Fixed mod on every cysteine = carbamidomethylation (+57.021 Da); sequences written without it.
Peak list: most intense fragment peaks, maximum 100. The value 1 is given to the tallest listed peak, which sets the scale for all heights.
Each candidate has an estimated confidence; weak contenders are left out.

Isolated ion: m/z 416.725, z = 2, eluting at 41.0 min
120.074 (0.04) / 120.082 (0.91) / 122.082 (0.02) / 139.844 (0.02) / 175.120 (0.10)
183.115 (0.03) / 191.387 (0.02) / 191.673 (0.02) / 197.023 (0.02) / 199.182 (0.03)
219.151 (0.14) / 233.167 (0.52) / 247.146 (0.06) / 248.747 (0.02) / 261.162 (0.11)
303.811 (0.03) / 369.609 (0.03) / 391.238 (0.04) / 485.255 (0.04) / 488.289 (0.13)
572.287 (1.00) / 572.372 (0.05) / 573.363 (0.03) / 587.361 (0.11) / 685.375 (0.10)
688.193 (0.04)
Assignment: FLSYFR, high
Molecular formula: C42H57N9O9 | Cleavages seen: 4 of 5
Annotation: 120.082 -> immonium F, 175.120 -> y1, 233.167 -> a2, 261.162 -> b2, 485.255 -> y3, 572.287 -> y4, 685.375 -> y5

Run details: Sample from Homo sapiens. The proteins were cleaved with trypsin. Fragmentation technique: HCD.